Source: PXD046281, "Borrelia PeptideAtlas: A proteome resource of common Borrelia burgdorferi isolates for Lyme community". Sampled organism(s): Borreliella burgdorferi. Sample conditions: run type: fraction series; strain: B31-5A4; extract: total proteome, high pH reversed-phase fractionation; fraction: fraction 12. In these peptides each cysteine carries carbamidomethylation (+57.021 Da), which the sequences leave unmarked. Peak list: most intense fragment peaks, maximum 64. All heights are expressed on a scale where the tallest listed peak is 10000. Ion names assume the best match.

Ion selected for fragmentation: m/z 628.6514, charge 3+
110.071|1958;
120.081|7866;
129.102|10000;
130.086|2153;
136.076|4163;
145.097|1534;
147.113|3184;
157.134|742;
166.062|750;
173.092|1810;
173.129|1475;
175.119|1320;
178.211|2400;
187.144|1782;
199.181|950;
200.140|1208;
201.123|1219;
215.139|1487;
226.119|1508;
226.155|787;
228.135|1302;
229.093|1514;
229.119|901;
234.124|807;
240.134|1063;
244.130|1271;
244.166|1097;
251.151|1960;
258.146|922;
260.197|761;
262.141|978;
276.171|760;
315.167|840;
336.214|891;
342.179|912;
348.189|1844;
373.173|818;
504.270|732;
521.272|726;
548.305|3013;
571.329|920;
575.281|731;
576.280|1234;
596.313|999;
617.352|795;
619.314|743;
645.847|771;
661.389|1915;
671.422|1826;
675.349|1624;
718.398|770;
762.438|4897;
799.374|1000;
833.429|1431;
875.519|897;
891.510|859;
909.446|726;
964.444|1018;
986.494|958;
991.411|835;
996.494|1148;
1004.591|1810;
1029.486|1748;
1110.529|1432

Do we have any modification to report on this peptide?
Yes, it carries deamidation on N15.

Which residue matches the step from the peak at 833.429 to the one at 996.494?
Spacing 163.065 -> tyrosine (Y), residue mass 163.063.

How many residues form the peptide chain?
Its length is 16 residues.

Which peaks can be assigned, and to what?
{"120.081": "immonium F", "129.102": "y1-H2O", "130.086": "y1-NH3", "136.076": "immonium Y", "147.113": "y1", "244.130": "y2-H2O", "262.141": "y2", "276.171": "b2", "373.173": "y3-H2O", "504.270": "y4", "576.280": "b5", "617.352": "y5", "675.349": "b6", "718.398": "y6", "833.429": "y7", "996.494": "y8", "1110.529": "y9"}

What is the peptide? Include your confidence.
1. FKDGQVVNYDTLLEN[Deamidated]K (0.99)

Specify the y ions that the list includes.
y1, y2, y4, y5, y6, y7, y8 and y9.